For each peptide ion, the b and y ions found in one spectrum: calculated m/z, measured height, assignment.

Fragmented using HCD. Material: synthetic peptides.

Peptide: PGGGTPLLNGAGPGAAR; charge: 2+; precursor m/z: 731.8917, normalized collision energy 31
- 155.08 = 25 b2
- 175.12 = 99 y1
- 212.10 = 37 b3
- 246.16 = 6 y2
- 269.12 = 29 b4
- 317.19 = 6 y3
- 370.17 = 62 b5
- 374.21 = 3 y4
- 467.22 = 7 b6
- 471.27 = 15 y5
- 528.29 = 25 y6
- 580.31 = 11 b7
- 599.33 = 15 y7
- 656.35 = 100 y8
- 693.39 = 23 b8
- 807.44 = 3 b9
- 864.46 = 1 b10

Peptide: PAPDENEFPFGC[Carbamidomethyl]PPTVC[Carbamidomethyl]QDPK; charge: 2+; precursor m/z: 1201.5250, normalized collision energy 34
- 147.11 = 10 y1
- 169.10 = 13 b2
- 244.17 = 87 y2
- 359.19 = 4 y3
- 381.18 = 13 b4
- 487.25 = 6 y4
- 510.22 = 16 b5
- 647.28 = 29 y5
- 746.35 = 13 y6
- 753.30 = 12 b7
- 900.37 = 15 b8
- 944.45 = 14 y8
- 1041.50 = 100 y9
- 1201.52 = 16 b11
- 1201.53 = 16 y10
- 1258.56 = 15 y11
- 1502.68 = 51 y13
- 1649.75 = 6 y14

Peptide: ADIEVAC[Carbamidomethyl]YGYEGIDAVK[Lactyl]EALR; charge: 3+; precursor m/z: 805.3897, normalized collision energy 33
- 175.12 = 49 y1
- 187.07 = 21 b2
- 288.20 = 31 y2
- 300.16 = 25 b3
- 359.24 = 30 y3
- 429.20 = 30 b4
- 488.28 = 48 y4
- 528.27 = 24 b5
- 599.30 = 19 b6
- 688.40 = 70 y5
- 787.47 = 49 y6
- 858.50 = 39 y7
- 973.53 = 100 y8
- 1143.64 = 38 y10
- 1272.68 = 12 y11

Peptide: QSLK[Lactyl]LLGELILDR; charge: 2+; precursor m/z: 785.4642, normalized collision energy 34
- 175.12 = 34 y1
- 216.10 = 11 b2
- 290.15 = 5 y2
- 329.18 = 16 b3
- 403.23 = 10 y3
- 516.31 = 6 y4
- 521.32 = 4 y9++
- 529.30 = 5 b4
- 629.40 = 14 y5
- 642.38 = 1 b5
- 758.44 = 7 y6
- 815.46 = 61 y7
- 928.55 = 59 y8
- 1041.63 = 100 y9
- 1241.75 = 24 y10
- 1354.83 = 10 y11
- 1441.86 = 3 y12

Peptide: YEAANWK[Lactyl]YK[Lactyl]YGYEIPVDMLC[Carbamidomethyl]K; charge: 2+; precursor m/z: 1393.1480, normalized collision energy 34
- 147.11 = 21 y1
- 293.11 = 100 b2
- 307.14 = 7 y2
- 364.15 = 91 b3
- 435.19 = 20 b4
- 549.23 = 27 b5
- 735.31 = 54 b6
- 935.43 = 24 b7
- 1098.49 = 22 b8
- 1298.61 = 11 b9
- 1324.63 = 27 y11

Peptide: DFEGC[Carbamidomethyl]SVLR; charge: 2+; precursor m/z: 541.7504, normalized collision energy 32
- 175.12 = 29 y1
- 263.10 = 41 b2
- 288.20 = 17 y2
- 317.67 = 2 y5++
- 387.27 = 7 y3
- 392.15 = 9 b3
- 410.70 = 1 y7++
- 449.17 = 3 b4
- 474.30 = 21 y4
- 484.24 = 1 y8++
- 634.33 = 20 y5
- 691.36 = 100 y6
- 820.40 = 79 y7

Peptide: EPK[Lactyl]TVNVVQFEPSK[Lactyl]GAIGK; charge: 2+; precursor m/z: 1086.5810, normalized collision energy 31
- 147.11 = 12 y1
- 204.13 = 27 y2
- 227.10 = 3 b2
- 317.22 = 21 y3
- 388.26 = 6 y4
- 427.22 = 27 b3
- 445.28 = 40 y5
- 528.27 = 6 b4
- 534.29 = 2 b9++
- 627.33 = 12 b5
- 645.39 = 5 y6
- 666.86 = 1 y12++
- 716.40 = 1 y13++
- 732.43 = 6 y7
- 741.38 = 12 b6
- 822.95 = 2 y15++
- 829.48 = 100 y8
- 840.45 = 17 b7
- 939.51 = 6 b8
- 958.52 = 33 y9
- 973.53 = 2 y17++
- 1013.53 = 1 b18++
- 1022.06 = 5 y18++
- 1067.57 = 6 b9
- 1105.59 = 62 y10
- 1214.64 = 4 b10
- 1233.65 = 54 y11
- 1332.72 = 80 y12
- 1343.68 = 16 b11
- 1431.78 = 16 y13
- 1527.77 = 3 b13
- 1545.83 = 27 y14
- 1644.90 = 10 y15
- 1745.94 = 13 y16
- 1946.06 = 1 y17

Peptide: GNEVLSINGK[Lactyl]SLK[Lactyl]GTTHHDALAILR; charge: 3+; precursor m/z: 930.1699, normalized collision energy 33
- 172.07 = 54 b2
- 175.12 = 24 y1
- 288.20 = 10 y2
- 301.11 = 94 b3
- 400.18 = 29 b4
- 401.29 = 8 y3
- 472.32 = 13 y4
- 513.27 = 5 b5
- 523.30 = 5 y9++
- 652.86 = 11 y12++
- 656.45 = 32 y6
- 713.38 = 13 b7
- 752.92 = 32 y13++
- 771.47 = 19 y7
- 809.46 = 8 y14++
- 852.97 = 39 y15++
- 908.53 = 33 y8
- 953.03 = 15 y16++
- 981.54 = 54 y17++
- 1038.56 = 100 y18++
- 1045.59 = 24 y9
- 1095.11 = 35 y19++
- 1138.62 = 97 y20++
- 1146.64 = 20 y10
- 1195.16 = 54 y21++
- 1244.70 = 10 y22++
- 1247.69 = 10 y11
- 1304.71 = 88 y12
- 1504.82 = 27 y13
- 1617.91 = 7 y14
- 1704.94 = 17 y15

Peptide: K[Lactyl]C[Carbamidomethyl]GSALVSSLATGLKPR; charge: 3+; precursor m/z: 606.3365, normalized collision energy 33
- 175.12 = 22 y1
- 272.17 = 18 y2
- 285.69 = 8 y5++
- 336.21 = 16 y6++
- 371.73 = 15 y7++
- 400.27 = 18 y3
- 418.18 = 19 b3
- 428.27 = 8 y8++
- 471.79 = 4 y9++
- 481.73 = 3 b9++
- 513.35 = 10 y4
- 515.31 = 12 y10++
- 564.84 = 9 y11++
- 570.37 = 46 y5
- 621.38 = 7 y12++
- 652.83 = 3 b13++
- 656.90 = 5 y13++
- 671.42 = 79 y6
- 700.42 = 5 y14++
- 728.93 = 28 y15++
- 742.46 = 100 y7
- 855.54 = 28 y8
- 942.57 = 38 y9
- 962.46 = 20 b9
- 1029.61 = 92 y10
- 1128.67 = 30 y11
- 1241.76 = 7 y12

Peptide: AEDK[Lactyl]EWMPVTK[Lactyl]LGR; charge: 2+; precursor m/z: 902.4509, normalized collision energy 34
- 175.12 = 64 y1
- 201.09 = 18 b2
- 232.14 = 14 y2
- 630.28 = 12 b10++
- 645.27 = 10 b5
- 646.39 = 11 y5
- 831.35 = 11 b6
- 842.51 = 100 y7
- 973.55 = 30 y8
- 1159.63 = 53 y9
- 1288.67 = 16 y10

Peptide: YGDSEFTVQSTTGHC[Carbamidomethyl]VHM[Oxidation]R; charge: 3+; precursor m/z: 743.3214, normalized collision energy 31
- 175.12 = 48 y1
- 221.09 = 100 b2
- 230.11 = 7 y3++
- 322.15 = 25 y2
- 336.12 = 79 b3
- 423.15 = 23 b4
- 456.70 = 19 y7++
- 459.21 = 45 y3
- 552.19 = 22 b5
- 699.26 = 4 b6
- 718.31 = 5 y5
- 800.31 = 5 b7
- 838.89 = 1 y14++
- 899.38 = 1 b8
- 912.39 = 18 y7
- 1027.44 = 3 b9
- 1032.95 = 14 y18++
- 1114.47 = 16 b10
- 1114.49 = 1 y9
- 1215.52 = 1 b11

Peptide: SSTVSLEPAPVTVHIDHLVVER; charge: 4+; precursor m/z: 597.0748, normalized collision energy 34
- 175.07 = 6 b2
- 175.12 = 20 y1
- 276.12 = 5 b3
- 304.16 = 5 y2
- 375.19 = 3 b4
- 376.72 = 3 y6++
- 403.23 = 12 y3
- 434.24 = 4 y7++
- 462.22 = 3 b5
- 502.30 = 14 y4
- 505.29 = 42 y13+++
- 528.97 = 4 y14+++
- 559.31 = 37 y9++
- 561.32 = 7 y15+++
- 608.84 = 13 y10++
- 615.38 = 12 y5
- 659.37 = 49 y11++
- 704.35 = 5 b7
- 708.90 = 20 y12++
- 752.44 = 21 y6
- 757.43 = 100 y13++
- 792.95 = 18 y14++
- 841.47 = 47 y15++
- 867.47 = 29 y7
- 980.55 = 29 y8
- 1117.61 = 42 y9
- 1216.68 = 11 y10
- 1317.73 = 10 y11